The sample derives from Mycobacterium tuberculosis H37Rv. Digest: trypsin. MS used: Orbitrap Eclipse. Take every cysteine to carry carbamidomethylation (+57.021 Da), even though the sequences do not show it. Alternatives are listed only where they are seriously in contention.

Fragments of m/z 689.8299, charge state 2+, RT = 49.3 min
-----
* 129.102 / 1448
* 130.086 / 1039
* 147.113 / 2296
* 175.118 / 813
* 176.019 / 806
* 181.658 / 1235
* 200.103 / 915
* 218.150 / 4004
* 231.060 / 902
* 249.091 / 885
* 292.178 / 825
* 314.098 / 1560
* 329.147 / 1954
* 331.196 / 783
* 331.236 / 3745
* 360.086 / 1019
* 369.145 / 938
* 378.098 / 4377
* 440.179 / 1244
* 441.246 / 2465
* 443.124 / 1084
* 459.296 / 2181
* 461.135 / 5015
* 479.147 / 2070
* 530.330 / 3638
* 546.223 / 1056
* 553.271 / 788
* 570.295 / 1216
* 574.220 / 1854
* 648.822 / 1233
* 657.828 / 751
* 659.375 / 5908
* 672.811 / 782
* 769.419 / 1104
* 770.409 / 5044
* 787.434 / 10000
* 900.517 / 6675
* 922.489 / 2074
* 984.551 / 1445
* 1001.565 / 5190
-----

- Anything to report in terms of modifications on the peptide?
  Yes. Present: oxidation on M3.

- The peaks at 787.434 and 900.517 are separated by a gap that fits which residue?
  A gap of 113.083 fits leucine or isoleucine (L/I), residue mass 113.084.

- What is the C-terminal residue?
  Residue: lysine (K).

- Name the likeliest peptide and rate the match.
  #1 DDM[+15.9949]TLQEAQIAK (confidence 99%)

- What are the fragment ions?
  m/z 129.10: y1-H2O
m/z 130.09: y1-NH3
m/z 147.11: y1
m/z 200.10: int AQ
m/z 218.15: y2
m/z 231.06: b2
m/z 249.09: int M[+15.9949]T
m/z 314.10: b3-CH4SO
m/z 329.15: int QEA
m/z 331.24: y3
m/z 360.09: b3-H2O
m/z 378.10: b3
m/z 459.30: y4
m/z 461.14: b4-H2O
m/z 479.15: b4
m/z 530.33: y5
m/z 574.22: b5-H2O
m/z 657.83: parent-CH4SO 2+
m/z 659.38: y6
m/z 769.42: y7-H2O
m/z 770.41: y7-NH3
m/z 787.43: y7
m/z 900.52: y8
m/z 984.55: y9-NH3
m/z 1001.57: y9